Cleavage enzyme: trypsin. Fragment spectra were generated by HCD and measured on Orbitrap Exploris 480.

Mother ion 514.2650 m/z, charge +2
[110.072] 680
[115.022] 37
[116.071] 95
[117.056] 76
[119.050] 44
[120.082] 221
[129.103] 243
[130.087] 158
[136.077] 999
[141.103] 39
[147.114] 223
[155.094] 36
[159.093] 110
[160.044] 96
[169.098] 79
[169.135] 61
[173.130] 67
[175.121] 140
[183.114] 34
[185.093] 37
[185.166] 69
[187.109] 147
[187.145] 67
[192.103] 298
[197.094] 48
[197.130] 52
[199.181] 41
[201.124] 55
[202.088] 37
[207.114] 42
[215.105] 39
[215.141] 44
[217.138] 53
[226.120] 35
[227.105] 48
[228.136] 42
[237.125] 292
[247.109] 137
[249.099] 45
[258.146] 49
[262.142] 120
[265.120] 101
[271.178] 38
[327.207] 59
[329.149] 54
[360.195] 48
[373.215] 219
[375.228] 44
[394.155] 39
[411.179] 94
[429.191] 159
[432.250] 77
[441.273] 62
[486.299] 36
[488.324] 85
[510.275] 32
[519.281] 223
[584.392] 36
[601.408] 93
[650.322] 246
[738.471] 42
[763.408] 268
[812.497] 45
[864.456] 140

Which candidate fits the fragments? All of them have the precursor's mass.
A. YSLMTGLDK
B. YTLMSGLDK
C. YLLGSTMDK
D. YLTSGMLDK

B
Series b and y, matched ions: 5 for A, 9 for B, 3 for C and 5 for D.

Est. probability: 99%
What each peak is: 129.10 -> y(1)-H2O | 130.09 -> y(1)-NH3 | 136.08 -> imm Y | 147.11 -> y(1) | 187.15 -> int TL-CO | 197.13 -> int TL-H2O | 215.14 -> int TL | 237.13 -> a(2) | 247.11 -> b(2)-H2O | 258.15 -> int SGL | 262.14 -> y(2) | 265.12 -> b(2) | 360.20 -> b(3)-H2O | 375.23 -> y(3) | 432.25 -> y(4) | 519.28 -> y(5) | 650.32 -> y(6) | 763.41 -> y(7) | 864.46 -> y(8)